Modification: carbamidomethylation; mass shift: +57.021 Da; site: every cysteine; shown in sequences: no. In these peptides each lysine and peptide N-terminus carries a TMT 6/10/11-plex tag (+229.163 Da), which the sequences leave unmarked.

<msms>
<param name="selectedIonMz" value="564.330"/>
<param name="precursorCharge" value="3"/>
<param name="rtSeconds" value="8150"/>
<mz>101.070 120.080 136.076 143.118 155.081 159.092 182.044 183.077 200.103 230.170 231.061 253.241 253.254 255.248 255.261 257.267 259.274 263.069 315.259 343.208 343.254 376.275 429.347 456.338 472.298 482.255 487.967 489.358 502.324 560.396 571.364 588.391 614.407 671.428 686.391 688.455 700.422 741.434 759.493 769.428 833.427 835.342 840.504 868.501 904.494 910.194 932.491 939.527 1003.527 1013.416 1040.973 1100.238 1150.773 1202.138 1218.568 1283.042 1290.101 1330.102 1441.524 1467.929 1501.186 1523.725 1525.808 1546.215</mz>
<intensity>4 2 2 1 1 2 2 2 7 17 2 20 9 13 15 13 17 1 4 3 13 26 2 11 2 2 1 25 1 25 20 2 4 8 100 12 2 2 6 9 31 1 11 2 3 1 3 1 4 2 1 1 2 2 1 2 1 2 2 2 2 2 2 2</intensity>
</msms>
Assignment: LIDDM(ox)VAQALK (almost certain, 99%)
Mods: oxidation on M5; Calculated monoisotopic mass: 1689.9741 Da; Bonds covered: 10 of 10; Observed mass: 1689.968 Da
Ions assigned: 376.275 y1, 489.358 y2, 560.396 y3, 688.455 y4, 759.493 y5, 343.254 b1, 456.338 b2, 571.364 b3, 686.391 b4, 833.427 b5, 932.491 b6, 1003.527 b7, 671.428 y4-NH3, 769.428 b5-CH4SO, 868.501 b6-CH4SO, 939.527 b7-CH4SO, 315.259 a1, 904.494 a6, 200.103 int AQ, 231.061 int DD, 263.069 int DM(ox), 101.070 immonium Q, 230.170 tag ion

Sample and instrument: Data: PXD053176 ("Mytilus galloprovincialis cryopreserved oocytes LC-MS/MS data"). The material is from Mytilus galloprovincialis. Recorded for this sample: material: oocytes; multiplexed conditions: seawater control, DMSO 1.5 M, ethylene glycol 1.5 M, each cryoprotectant with flash freezing or monitored slow freezing; fraction: 5. Proteolysis: trypsin. The data come from LTQ Orbitrap Elite.